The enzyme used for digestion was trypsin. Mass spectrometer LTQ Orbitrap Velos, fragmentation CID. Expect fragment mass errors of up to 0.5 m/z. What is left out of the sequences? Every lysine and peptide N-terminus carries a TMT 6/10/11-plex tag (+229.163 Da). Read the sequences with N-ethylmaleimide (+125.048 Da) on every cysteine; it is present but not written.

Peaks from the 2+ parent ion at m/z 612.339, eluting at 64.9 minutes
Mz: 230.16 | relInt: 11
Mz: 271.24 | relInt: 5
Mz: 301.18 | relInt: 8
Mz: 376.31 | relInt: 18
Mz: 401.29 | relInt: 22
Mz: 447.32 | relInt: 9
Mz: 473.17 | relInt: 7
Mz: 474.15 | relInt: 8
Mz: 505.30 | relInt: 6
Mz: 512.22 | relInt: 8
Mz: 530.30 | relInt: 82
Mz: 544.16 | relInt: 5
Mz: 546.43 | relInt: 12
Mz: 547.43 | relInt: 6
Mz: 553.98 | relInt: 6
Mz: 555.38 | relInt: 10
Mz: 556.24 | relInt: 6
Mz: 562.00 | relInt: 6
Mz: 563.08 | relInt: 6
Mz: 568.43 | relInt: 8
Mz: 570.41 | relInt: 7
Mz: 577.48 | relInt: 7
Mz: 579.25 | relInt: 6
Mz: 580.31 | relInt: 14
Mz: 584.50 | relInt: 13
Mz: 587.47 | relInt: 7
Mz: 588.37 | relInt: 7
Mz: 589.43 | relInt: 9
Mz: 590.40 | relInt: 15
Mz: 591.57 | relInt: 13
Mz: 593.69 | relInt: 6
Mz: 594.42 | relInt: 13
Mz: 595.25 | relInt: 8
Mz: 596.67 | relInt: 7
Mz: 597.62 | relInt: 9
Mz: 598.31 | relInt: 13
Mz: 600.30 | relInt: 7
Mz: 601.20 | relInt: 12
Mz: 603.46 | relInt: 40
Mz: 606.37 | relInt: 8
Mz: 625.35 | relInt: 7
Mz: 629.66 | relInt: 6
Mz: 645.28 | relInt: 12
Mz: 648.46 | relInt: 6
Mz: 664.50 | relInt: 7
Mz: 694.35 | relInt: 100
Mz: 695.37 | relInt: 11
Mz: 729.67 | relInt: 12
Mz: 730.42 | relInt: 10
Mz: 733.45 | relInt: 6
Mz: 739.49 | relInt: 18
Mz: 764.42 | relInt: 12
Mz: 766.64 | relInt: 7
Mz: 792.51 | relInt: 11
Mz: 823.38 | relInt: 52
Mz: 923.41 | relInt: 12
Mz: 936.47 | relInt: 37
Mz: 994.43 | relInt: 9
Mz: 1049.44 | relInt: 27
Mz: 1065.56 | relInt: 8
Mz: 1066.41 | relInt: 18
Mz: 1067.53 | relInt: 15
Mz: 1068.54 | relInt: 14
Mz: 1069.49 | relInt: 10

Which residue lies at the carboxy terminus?
R = arginine.

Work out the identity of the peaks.
b4 at 694.35, y4 at 530.30, b5 at 823.38, precursor-H2O++ at 603.46, b6 at 936.47, b7 at 1049.44, y3 at 401.29, y7 at 923.41, y5 at 645.28, b4 M+1 at 695.37, y6 at 792.51, b1 at 301.18, y4-H2O at 512.22, b3 at 579.25, y2-NH3 at 271.24

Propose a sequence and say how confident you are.
- AMFDEILR: 99%

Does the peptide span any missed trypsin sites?
Missed cleavages: none.

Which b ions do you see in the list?
b1, b3, b4, b5, b6 and b7.

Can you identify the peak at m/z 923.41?
m/z 923.41 is y7: the last 7 residues (MFDEILR), charge 1+.

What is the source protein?
HCLS1-binding protein 3 (Hs1bp3, Q3TC93), residues 110 to 117.